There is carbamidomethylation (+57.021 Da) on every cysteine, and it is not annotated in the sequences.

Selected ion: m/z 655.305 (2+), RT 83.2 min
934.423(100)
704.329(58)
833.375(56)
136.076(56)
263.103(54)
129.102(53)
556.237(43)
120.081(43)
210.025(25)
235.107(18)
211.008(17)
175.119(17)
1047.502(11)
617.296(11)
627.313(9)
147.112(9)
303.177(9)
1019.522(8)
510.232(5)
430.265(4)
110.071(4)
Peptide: FDITESNAEQR (0.50); else FDLTESNAEQR (0.50)
These differ only by I and L, which have the same mass.
Fragment matches for the first candidate: 120.081 [imm. F]; 175.119 [y1]; 235.107 [a2]; 263.103 [b2]; 303.177 [y2]; 617.296 [y5]; 704.329 [y6]; 833.375 [y7]; 934.423 [y8]; 1047.502 [y9]

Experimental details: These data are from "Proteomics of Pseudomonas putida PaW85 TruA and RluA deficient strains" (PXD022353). The sample was prepared from Pseudomonas putida KT2440. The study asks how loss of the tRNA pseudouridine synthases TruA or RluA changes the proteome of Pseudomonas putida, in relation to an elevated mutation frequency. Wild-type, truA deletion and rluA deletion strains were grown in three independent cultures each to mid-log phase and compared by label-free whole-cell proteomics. For digestion, trypsin was used. Spectra from LTQ Orbitrap XL.